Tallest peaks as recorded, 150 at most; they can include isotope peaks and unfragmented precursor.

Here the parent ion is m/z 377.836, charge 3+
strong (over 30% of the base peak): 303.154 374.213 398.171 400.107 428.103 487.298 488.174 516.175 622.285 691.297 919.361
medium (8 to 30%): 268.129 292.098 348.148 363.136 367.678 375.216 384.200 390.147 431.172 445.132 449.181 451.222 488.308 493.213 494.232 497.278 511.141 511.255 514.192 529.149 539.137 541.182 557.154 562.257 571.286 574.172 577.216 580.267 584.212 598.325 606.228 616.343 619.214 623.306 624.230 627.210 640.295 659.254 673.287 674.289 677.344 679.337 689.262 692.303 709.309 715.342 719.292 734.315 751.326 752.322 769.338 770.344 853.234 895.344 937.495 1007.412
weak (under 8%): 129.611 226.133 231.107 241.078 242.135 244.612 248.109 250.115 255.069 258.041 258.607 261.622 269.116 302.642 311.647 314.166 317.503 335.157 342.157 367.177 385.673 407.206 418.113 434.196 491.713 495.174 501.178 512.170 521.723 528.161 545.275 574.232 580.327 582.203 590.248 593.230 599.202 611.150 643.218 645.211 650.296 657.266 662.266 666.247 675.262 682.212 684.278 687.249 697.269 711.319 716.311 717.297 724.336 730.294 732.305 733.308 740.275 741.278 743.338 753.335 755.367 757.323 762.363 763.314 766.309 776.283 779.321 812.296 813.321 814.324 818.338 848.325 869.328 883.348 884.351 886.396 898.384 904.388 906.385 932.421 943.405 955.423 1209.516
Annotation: y3 374.213; y3 iso1 375.216; internal QYE(+23.96) 445.132; y4 487.298; a4 488.174; b4 516.175; y8-H2O++ 521.723; internal QYE(+23.96)E 574.172; y5-H2O 598.325; y5 616.343; b5-H2O 627.210; b5 645.211; b6-H2O 740.275; b6-H2O iso1 741.278; y6-H2O 751.326; y6-NH3 752.322; y6 769.338; y6 iso1 770.344; b7-NH3 812.296; y7 932.421
Suggested sequence: AQYEEIAQR with an aluminium ion in place of three protons (+23.958 Da); the site is not settled
Match confidence: fairly confident, 90%
Neutral mass: 1130.486 Da

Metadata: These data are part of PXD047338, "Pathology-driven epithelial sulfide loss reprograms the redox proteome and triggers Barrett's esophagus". Derived from Homo sapiens. The sample: material: esophageal biopsy. Proteins were proteolysed with trypsin. The mass spectrometer was timsTOF Pro 2.